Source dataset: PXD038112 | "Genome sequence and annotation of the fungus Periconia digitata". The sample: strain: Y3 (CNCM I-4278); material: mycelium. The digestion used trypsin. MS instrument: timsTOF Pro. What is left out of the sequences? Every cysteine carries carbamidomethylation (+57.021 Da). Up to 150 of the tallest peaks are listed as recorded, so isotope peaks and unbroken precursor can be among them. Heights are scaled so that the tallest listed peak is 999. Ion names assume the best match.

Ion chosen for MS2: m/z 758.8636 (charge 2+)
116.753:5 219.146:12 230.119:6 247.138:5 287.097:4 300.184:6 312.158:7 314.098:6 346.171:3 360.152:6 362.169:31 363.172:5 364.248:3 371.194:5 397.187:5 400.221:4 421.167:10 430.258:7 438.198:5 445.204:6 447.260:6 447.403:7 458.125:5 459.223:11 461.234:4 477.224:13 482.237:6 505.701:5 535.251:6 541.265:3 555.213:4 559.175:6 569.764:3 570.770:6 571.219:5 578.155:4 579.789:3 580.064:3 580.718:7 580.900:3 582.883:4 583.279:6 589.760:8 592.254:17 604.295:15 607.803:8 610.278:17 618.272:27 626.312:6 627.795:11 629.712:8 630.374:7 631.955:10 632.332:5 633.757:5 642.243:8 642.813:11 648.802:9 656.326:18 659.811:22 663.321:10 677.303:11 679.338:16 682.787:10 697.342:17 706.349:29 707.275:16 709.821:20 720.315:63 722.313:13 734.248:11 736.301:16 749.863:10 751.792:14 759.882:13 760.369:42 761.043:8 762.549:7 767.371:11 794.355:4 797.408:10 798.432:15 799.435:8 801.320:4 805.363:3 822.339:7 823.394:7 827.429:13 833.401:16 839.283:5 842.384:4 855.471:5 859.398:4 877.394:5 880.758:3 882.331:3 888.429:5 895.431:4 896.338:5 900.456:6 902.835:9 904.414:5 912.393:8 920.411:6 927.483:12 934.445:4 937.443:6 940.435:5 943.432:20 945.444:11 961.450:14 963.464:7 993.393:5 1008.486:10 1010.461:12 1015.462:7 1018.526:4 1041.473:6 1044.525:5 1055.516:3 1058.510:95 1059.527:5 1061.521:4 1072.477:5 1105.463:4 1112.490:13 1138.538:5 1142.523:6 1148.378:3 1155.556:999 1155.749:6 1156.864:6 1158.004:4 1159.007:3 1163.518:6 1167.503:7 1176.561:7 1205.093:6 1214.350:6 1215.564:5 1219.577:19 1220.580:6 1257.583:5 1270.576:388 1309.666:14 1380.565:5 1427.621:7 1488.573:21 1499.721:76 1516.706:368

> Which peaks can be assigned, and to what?
1155.556: y10 | 1270.576: y11 | 1058.510: y9 | 720.315: y6 | 362.169: b3 | 943.432: y8-H2O | 592.254: y5 | 833.401: y7 | 679.338: PPQIQD internal | 961.450: y8 | 477.224: y4 | 219.146: a2 | 459.223: b4 | 749.863: precursor-H2O^2+ | 797.408: b7 | 360.152: FDP internal | 1041.473: y9-NH3 | 1138.538: y10-NH3 | 247.138: b2 | 363.172: b3 iso1 | 438.198: DPPQ internal | 569.764: y10-NH3^2+

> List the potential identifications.
VFDPPQIQDSQDK - almost certain

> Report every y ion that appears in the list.
y4, y5, y6, y7, y8, y9, y10 and y11.